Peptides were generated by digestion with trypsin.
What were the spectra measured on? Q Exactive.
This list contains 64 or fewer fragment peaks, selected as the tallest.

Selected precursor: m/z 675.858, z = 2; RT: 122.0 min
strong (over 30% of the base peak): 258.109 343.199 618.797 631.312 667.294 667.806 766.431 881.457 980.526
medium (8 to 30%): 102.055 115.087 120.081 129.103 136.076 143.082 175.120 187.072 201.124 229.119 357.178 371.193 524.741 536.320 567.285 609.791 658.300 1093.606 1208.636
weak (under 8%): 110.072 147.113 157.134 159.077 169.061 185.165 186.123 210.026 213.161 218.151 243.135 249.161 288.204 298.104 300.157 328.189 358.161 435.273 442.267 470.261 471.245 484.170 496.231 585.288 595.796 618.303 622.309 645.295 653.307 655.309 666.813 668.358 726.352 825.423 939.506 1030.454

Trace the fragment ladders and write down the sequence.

From precursor m/z 675.858 and charge 2+, the neutral mass comes to 1349.701 Da.

y series | from C-terminus | start H2O + H+ (19.018):
y1 175.120: +156.102 = R
y2 288.204: +113.084 = L/I
y3 435.273: +147.069 = F
y4 536.320: +101.047 = T
y6 766.431: +230.111 = possibly M + V (order not shown)
y7 881.457: +115.026 = D
y8 980.526: +99.069 = V
y9 1093.606: +113.080 = L/I
y10 1208.636: +115.030 = D
End of the y ladder to MH+: 142.07 = possibly A + A

b ladder from the N-terminus, baseline proton = 1.007:
b2 143.082: +142.075 = possibly A + A
b3 258.109: +115.027 = D
b4 371.193: +113.084 = L/I
b5 470.261: +99.068 = V
b6 585.288: +115.027 = D

These singly charged ions give only part of the sequence: [142.075 Da]DLVD[230.111 Da]TFLR. Each L may be isoleucine.

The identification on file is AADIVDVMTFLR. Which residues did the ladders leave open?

AA accounts for the 142.075 gap (calc. 142.074).
VM accounts for the 230.111 gap (calc. 230.109).
Peptide mass: 1349.701 Da (calculated).

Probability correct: 0.99
Assignments:
y1 +R: 175.120
y2 +L: 288.204
y3 +F: 435.273
y4 +T: 536.320
y6 +VM: 766.431
y7 +D: 881.457
y8 +V: 980.526
y9 +I: 1093.606
y10 +D: 1208.636
b2 +AA: 143.082
b3 +D: 258.109
b4 +I: 371.193
b5 +V: 470.261
b6 +D: 585.288
b6-18: 567.285
a2: 115.087
a4: 343.199
a5: 442.267
int(AD-28): 159.077
int(IV-28): 185.165
int(AD): 187.072
int(DI-28): 201.124
int(IV): 213.161
int(DI): 229.119
int(ADI): 300.157
int(DIV): 328.189
imm. F: 120.081